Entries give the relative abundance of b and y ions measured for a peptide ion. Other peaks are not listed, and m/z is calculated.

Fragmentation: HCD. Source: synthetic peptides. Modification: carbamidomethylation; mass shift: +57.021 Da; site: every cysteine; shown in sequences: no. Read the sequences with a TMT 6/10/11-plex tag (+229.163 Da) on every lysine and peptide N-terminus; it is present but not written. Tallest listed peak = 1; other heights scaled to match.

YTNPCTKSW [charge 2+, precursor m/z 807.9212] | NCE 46
mz: 393.234, int: 1.00 [b1]
mz: 494.281, int: 0.57 [b2]
mz: 608.324, int: 0.67 [b3]
mz: 649.387, int: 0.15 [y3]
mz: 705.377, int: 0.07 [b4]
mz: 750.435, int: 0.17 [y4]
mz: 865.408, int: 0.09 [b5]
mz: 910.465, int: 0.12 [y5]
mz: 966.455, int: 0.05 [b6]
mz: 1007.518, int: 0.24 [y6]

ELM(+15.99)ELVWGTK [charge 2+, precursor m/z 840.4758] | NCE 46
mz: 359.213, int: 1.00 [b1]
mz: 376.276, int: 0.35 [y1]
mz: 472.297, int: 0.49 [b2]
mz: 477.323, int: 0.15 [y2]
mz: 534.345, int: 0.38 [y3]
mz: 619.332, int: 0.05 [b3]
mz: 720.424, int: 0.31 [y4]
mz: 748.375, int: 0.09 [b4]
mz: 819.493, int: 0.08 [y5]
mz: 861.459, int: 0.03 [b5]
mz: 932.577, int: 0.03 [y6]
mz: 1061.619, int: 0.01 [y7]

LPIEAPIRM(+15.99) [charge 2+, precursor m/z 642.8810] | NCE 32
mz: 166.053, int: 0.03 [y1]
mz: 343.254, int: 1.00 [b1]
mz: 440.307, int: 0.01 [b2]
mz: 471.758, int: 0.04 [y8^2]
mz: 532.291, int: 0.04 [y4]
mz: 553.391, int: 0.05 [b3]
mz: 560.358, int: 0.20 [b8^2]
mz: 603.328, int: 0.15 [y5]
mz: 682.434, int: 0.29 [b4]
mz: 732.371, int: 0.05 [y6]
mz: 753.471, int: 0.25 [b5]
mz: 845.455, int: 0.02 [y7]
mz: 850.524, int: 0.01 [b6]
mz: 942.508, int: 0.79 [y8]
mz: 963.608, int: 0.09 [b7]

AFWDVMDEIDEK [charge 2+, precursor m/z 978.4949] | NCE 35
mz: 301.207, int: 0.52 [b1]
mz: 376.276, int: 0.36 [y1]
mz: 448.276, int: 0.49 [b2]
mz: 505.318, int: 0.79 [y2]
mz: 620.345, int: 0.25 [y3]
mz: 634.355, int: 0.19 [b3]
mz: 733.429, int: 0.19 [y4]
mz: 749.382, int: 1.00 [b4]
mz: 848.450, int: 0.30 [b5]
mz: 862.472, int: 0.31 [y5]
mz: 977.499, int: 0.20 [y6]
mz: 979.491, int: 0.14 [b6]
mz: 1094.518, int: 0.42 [b7]
mz: 1108.539, int: 0.29 [y7]
mz: 1207.608, int: 0.34 [y8]
mz: 1223.560, int: 0.21 [b8]
mz: 1322.635, int: 0.22 [y9]
mz: 1336.645, int: 0.11 [b9]
mz: 1451.671, int: 0.29 [b10]
mz: 1508.714, int: 0.20 [y10]
mz: 1580.714, int: 0.10 [b11]
mz: 1655.782, int: 0.16 [y11]